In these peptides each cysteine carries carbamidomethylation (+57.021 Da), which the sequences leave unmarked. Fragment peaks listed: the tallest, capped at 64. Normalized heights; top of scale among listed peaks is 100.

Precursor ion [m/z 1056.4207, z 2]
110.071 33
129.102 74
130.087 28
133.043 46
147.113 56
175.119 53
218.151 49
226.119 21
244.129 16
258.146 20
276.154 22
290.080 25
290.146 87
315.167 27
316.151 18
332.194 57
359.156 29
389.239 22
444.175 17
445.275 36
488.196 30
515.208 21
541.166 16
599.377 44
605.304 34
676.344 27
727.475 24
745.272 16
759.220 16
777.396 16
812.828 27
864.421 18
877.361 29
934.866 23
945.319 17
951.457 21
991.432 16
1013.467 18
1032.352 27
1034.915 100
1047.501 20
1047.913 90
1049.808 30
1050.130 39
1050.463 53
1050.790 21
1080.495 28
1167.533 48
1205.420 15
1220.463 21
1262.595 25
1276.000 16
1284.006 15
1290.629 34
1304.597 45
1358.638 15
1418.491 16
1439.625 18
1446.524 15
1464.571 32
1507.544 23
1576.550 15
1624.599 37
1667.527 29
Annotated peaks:
ion	m/z
Imm-H	110.071
y1-H2O	129.102
y1-NH3	130.087
Imm-C(cam)	133.043
y1	147.113
y2	218.151
b2-H2O	226.119
b2	244.129
internal EC	290.080
y3-NH3	315.167
y3	332.194
b3	359.156
y4	445.275
b4	488.196
y5	605.304
y6	676.344
b13-H2O++	745.272
y7	777.396
y14++	812.828
y8	864.421
y15++	877.361
y16++	934.866
b7	945.319
y9	951.457
b8	1032.352
p-NH3++	1047.913
y10	1080.495
y11	1167.533
y12	1304.597
b12-H2O	1418.491
b13	1507.544
Call: [+43.0058]-SLDECCHSESSTACLNAK, probability 80%

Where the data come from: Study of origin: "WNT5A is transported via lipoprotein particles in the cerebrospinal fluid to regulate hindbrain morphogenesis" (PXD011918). Species of origin: Rattus norvegicus. Proteomic analysis of co-immunoprecipitated proteins identifies partners of tagged WNT5A in conditioned medium of a choroid plexus-derived cell line. The study asks whether WNT5A travels with lipoprotein particles in the cerebrospinal fluid. Only one run is available, so no contrast is supported. Peptides were generated by digestion with trypsin. The measurements were made on LTQ Orbitrap Elite.